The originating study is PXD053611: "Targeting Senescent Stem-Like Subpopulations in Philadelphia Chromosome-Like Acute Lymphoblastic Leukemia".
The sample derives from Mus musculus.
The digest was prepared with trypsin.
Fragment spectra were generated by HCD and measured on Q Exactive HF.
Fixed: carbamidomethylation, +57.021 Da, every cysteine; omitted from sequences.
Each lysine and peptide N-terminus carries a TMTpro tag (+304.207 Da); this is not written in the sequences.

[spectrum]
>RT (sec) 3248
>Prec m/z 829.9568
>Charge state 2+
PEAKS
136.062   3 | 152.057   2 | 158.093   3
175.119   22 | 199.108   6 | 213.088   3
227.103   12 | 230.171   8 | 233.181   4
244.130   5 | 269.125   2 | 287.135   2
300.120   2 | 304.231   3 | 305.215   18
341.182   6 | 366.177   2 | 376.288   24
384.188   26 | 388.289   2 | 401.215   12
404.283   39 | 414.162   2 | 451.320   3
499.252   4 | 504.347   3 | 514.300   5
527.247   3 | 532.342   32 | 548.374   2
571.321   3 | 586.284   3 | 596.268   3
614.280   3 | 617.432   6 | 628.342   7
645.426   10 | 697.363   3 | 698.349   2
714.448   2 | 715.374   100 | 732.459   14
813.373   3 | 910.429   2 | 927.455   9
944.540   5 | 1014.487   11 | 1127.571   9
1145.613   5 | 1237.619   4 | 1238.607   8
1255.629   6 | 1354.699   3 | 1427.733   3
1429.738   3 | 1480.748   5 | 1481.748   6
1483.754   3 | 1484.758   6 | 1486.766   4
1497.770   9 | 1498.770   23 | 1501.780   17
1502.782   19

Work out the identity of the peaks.
175.119: y1
401.215: y3
514.300: y4
571.321: y5
628.342: y6
715.374: y7
927.455: y9
1014.487: y10
1127.571: y11
1255.629: y12
404.283: b1
532.342: b2
645.426: b3
732.459: b4
944.540: b6
1145.613: b9
158.093: y1-NH3
287.135: y2-NH3
384.188: y3-NH3
697.363: y7-H2O
698.349: y7-NH3
813.373: y8-NH3
910.429: y9-NH3
1237.619: y12-H2O
1238.607: y12-NH3
714.448: b4-H2O
376.288: a1
504.347: a2
617.432: a3
199.108: int(PE-CO)
213.088: int(PD)
227.103: int(PE)
300.120: int(SPD)
414.162: int(PDSGG)
527.247: int(PDSGGL)
305.215: tag ion

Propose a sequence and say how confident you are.
VQISPDSGGLPER (almost certain)

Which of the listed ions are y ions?
y1, y3, y4, y5, y6, y7, y9, y10, y11 and y12.

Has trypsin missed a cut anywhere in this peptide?
It has none.

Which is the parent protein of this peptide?
Far upstream element-binding protein 2 (Khsrp, Q3U0V1), residues 179 to 191.

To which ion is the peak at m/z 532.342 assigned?
Assignment for m/z 532.342: b2, i.e. the first 2 residues (VQ), charge 1+.